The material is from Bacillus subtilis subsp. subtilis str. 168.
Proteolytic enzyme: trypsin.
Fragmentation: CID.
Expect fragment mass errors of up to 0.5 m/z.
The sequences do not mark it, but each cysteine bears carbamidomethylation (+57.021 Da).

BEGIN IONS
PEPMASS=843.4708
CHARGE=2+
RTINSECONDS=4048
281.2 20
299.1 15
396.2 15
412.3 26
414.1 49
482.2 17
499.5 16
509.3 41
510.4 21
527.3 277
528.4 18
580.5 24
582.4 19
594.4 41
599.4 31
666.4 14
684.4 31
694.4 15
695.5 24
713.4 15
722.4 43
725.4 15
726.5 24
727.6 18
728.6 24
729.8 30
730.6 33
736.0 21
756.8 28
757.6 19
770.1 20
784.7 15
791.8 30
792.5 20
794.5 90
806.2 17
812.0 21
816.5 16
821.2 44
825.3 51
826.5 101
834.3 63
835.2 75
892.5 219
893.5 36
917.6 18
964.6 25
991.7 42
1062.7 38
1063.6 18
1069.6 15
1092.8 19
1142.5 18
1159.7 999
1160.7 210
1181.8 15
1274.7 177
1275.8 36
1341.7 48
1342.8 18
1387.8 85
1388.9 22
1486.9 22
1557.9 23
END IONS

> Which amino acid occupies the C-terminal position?
R, arginine.

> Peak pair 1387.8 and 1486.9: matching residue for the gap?
For a gap of 99.1, the match is valine (V), with residue mass 99.1.

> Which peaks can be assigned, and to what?
ion	m/z
b3-H2O+	281.2
b4+	412.3
b5-H2O+	509.3
b5+	527.3
b5+ isotope	528.4
y11++	580.5
y5+	594.4
b7+	695.5
y6+	722.4
b8+	794.5
y8+	892.5
y8+ isotope	893.5
b10+	964.6
y9+	991.7
y10+	1062.7
y10+ isotope	1063.6
y11+	1159.7
y11+ isotope	1160.7
y12+	1274.7
y12+ isotope	1275.8
y13+	1387.8
y13+ isotope	1388.9
y14+	1486.9
y15+	1557.9

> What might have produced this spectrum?
1. KAVIDPAVGLQGYQAR | 0.99

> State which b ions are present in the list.
b4, b5, b7, b8 and b10.

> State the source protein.
Succinate--CoA ligase [ADP-forming] subunit beta (sucC, P80886), residues 146 to 161.

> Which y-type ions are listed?
y5, y6, y8, y9, y10, y11, y12, y13, y14 and y15.